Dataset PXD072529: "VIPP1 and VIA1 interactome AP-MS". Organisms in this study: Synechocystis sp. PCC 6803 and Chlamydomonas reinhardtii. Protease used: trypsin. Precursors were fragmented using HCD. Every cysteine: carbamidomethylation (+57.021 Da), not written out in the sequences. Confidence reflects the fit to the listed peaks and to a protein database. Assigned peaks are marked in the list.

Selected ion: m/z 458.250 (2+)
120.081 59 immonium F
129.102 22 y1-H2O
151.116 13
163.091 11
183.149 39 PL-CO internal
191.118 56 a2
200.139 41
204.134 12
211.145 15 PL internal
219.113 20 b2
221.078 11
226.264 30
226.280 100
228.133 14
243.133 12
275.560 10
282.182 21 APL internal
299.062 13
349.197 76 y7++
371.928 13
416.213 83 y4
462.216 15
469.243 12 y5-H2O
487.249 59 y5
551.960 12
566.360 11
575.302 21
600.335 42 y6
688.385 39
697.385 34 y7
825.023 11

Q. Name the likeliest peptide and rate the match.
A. FAPLAPGDK
Match probability: 0.99

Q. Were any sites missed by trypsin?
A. None.

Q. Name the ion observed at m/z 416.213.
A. m/z 416.213, ion y4, the last 4 residues (PGDK), charge 1+.